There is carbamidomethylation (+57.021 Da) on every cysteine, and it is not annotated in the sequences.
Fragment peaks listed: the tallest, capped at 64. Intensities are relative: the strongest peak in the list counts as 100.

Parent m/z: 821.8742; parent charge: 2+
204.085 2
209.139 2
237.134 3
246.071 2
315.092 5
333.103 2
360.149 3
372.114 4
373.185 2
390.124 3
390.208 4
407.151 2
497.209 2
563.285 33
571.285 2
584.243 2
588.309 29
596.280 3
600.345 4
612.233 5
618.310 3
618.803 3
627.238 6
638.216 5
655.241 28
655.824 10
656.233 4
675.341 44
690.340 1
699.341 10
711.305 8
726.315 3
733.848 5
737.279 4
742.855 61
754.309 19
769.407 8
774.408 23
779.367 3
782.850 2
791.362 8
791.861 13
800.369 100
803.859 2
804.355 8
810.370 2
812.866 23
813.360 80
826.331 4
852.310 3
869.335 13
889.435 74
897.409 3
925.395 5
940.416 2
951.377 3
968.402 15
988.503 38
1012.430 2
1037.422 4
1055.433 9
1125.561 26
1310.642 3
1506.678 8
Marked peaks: 390.208 (y3 +SQR), 588.309 (y5 +PT), 675.341 (y6 +S), 774.408 (y7 +V), 889.435 (y8 +D), 988.503 (y9 +V), 1125.561 (y10 +H), 563.285 (y10++), 1310.642 (y12 +GQ), 655.824 (y12++), 699.341 (y13++ +S), 742.855 (y14++ +S), 246.071 (b2 +[Carbamyl]-DS), 333.103 (b3 +S), 390.124 (b4 +G), 655.241 (b6 +QH), 754.309 (b7 +V), 869.335 (b8 +D), 968.402 (b9 +V), 1055.433 (b10 +S), 373.185 (y3-NH3), 571.285 (y5-NH3), 618.310 (y11-H2O++), 618.803 (y11-NH3++), 690.340 (y13-H2O++), 733.848 (y14-H2O++), 315.092 (b3-H2O), 372.114 (b4-H2O), 638.216 (b6-NH3), 737.279 (b7-NH3), 852.310 (b8-NH3), 951.377 (b9-NH3), 1037.422 (b10-H2O), 726.315 (a7), 812.866 (precursor-H2O++), 813.360 (precursor-NH3++), 209.139 (internal HV-CO), 237.134 (internal HV), 360.149 (internal SSGQ)
Candidate: [Carbamyl]-DSSGQHVDVSPTSQR
Conf.: 99%
Alternative assignments: none found
Formula: C64H103N23O28 | Precursor mass error: -0.3 ppm | Share of listed intensity explained: 74% | Source protein: Aconitate hydratase, mitochondrial (ACO2, Q99798) | Residues: 550-564 | Species: Homo sapiens | Precursor neutral mass: 1641.734 Da

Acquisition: The sample was sourced from Homo sapiens. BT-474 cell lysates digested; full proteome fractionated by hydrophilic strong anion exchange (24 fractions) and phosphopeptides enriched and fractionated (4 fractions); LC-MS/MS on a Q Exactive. Conditions of this sample: strain: BT-474; material: cultured breast cancer cells; extract: full proteome, hydrophilic strong anion exchange fractionation; fraction: 7. Protein digestion was performed with trypsin. MS/MS fragmentation: HCD.